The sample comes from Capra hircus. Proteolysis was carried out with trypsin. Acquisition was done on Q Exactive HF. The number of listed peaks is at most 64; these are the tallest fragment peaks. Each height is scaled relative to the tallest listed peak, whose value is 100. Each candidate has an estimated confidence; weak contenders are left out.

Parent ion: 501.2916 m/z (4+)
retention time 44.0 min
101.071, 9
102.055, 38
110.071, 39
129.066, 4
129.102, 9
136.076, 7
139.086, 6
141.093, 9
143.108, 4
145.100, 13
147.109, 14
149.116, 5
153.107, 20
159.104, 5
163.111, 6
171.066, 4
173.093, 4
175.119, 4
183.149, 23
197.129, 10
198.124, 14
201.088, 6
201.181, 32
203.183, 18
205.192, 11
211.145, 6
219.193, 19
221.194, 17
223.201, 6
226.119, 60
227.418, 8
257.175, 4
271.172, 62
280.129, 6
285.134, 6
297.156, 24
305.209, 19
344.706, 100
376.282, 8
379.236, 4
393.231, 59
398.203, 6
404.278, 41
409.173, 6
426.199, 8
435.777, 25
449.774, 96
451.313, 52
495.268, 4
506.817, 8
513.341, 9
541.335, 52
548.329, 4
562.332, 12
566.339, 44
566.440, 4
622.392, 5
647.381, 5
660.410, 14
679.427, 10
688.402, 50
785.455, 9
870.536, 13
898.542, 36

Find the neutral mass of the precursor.
2001.137 Da; that is (m/z − 1.00728) times 4.

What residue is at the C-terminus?
The residue is lysine (K).

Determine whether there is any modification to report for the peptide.
Yes, report an iTRAQ 8-plex tag on the N-terminus and an iTRAQ 8-plex tag on K12.

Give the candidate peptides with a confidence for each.
(+304.21)-VHFPIPQAEIDK(+304.21) [high, 99%]

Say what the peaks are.
451.313,y1
566.339,y2
679.427,y3
404.278,b1
541.335,b2
271.172,b2^2
688.402,b3
344.706,b3^2
785.455,b4
393.231,b4^2
898.542,b5
449.774,b5^2
562.332,b7^2
548.329,y2-H2O
376.282,a1
513.341,a2
660.410,a3
173.093,internal-AE-CO
183.149,internal-PI-CO
198.124,internal-PQ-CO
201.088,internal-AE
211.145,internal-PI
226.119,internal-PQ
285.134,internal-HF
297.156,internal-PQA
495.268,internal-HFPI
101.071,imm(Q)
102.055,imm(E)
110.071,imm(H)
305.209,tag ion

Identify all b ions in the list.
b1, b2, b3, b4, b5 and b7.